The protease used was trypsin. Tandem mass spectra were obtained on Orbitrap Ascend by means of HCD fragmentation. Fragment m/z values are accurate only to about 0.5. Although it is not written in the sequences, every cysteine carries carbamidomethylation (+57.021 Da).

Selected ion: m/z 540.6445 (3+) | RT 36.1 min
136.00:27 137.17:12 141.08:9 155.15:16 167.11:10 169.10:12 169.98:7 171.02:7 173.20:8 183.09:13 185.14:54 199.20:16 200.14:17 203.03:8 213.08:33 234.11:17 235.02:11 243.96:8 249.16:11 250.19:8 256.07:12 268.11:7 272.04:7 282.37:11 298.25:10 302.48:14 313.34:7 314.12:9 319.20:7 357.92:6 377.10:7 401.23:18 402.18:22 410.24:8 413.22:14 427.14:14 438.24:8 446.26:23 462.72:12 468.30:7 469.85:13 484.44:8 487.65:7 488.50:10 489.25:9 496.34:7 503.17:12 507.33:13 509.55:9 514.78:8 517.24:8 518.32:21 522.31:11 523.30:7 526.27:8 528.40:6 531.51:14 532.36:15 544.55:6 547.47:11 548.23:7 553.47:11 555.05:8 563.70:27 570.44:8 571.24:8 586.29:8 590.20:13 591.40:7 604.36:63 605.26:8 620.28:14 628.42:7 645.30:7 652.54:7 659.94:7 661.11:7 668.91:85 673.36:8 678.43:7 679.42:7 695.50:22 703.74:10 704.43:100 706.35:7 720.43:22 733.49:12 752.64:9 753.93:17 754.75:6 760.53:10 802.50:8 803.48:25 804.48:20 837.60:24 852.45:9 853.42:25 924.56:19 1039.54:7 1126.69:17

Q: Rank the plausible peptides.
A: IVAPISDSPK(+8.01)PPPQR(+10.01)
ID confidence: almost certain, 99%
Not ruled out: nothing close

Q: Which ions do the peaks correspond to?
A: 167.11 y1-H2O, 185.14 y1, 213.08 b2, 313.34 y2, 410.24 y3, 462.72 y8++, 507.33 y4, 604.36 y5, 605.26 y5 M+1, 620.28 y11++, 659.94 y12-H2O++, 668.91 y12++, 678.43 b7-H2O, 704.43 y13++, 753.93 y14++, 837.60 y7, 924.56 y8, 1039.54 y9, 1126.69 y10

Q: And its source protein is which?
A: 6-phosphogluconolactonase (PGLS, O95336), residues 171 to 185.

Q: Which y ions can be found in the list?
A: y1, y2, y3, y4, y5, y7, y8, y9, y10, y11, y12, y13 and y14.